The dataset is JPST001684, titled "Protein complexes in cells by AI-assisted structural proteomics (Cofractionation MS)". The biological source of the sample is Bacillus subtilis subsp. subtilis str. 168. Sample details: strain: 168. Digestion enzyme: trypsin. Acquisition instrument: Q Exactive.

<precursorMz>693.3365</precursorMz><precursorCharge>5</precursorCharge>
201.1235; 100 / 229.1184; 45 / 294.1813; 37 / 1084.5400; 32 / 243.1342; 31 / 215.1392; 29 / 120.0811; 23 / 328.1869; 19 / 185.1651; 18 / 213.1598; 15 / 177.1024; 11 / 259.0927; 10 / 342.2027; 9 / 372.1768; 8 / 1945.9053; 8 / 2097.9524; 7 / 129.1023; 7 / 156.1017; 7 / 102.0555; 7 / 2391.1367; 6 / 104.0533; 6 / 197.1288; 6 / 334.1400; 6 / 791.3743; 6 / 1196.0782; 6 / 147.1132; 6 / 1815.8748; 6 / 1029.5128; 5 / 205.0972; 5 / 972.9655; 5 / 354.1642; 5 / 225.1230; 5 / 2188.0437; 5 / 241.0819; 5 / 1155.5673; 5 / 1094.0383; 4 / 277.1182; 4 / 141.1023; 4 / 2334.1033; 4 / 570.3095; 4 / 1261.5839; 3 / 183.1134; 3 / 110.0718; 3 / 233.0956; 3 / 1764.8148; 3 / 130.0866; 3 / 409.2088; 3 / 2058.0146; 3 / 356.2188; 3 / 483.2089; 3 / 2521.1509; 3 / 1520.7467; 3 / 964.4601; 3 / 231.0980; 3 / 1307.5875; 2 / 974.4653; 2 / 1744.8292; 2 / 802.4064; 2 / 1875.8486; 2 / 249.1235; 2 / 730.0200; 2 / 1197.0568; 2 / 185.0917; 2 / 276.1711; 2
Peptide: DIVLELEEMGFEIEASHHEVAPGQHE(+14.02)IDFK - 85%
Modified residues: methylation on E26 | Formula: C154H232N38O51S | Theoretical neutral mass: 3461.6449 Da | Matched intensity: 88% | Bonds covered: 18 of 29 | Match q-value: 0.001 | From protein: Glutamine synthetase (glnA, P12425) | Protein's organism: Bacillus subtilis
Matched peaks:
immonium E	102.0555
immonium M	104.0533
immonium H	110.0718
immonium F	120.0811
y1-H2O	129.1023
y1-NH3	130.0866
y1	147.1132
int GF-CO	177.1024
int IV-CO	185.1651
a2	201.1235
int GF	205.0972
int IV	213.1598
int LE-CO	215.1392
int LE-H2O	225.1230
b2	229.1184
int EE-CO	231.0980
int EE-H2O	241.0819
int LE	243.1342
int FE-CO	249.1235
int EE	259.0927
y2-H2O	276.1711
int FE	277.1182
y2	294.1813
b3	328.1869
int GFE	334.1400
int VLE	342.2027
int ELE-H2O	354.1642
int LEL	356.2188
int ELE	372.1768
y3	409.2088
b5	570.3095
y6	802.4064
y17-NH3++	964.4601
y17++	972.9655
y18++	1029.5128
y9	1084.5400
y19++	1094.0383
y10	1155.5673
y21++	1196.0782
y22++	1261.5839
y13	1520.7467
y15	1744.8292
y16	1815.8748
y18	2058.0146
y20	2334.1033
y21	2391.1367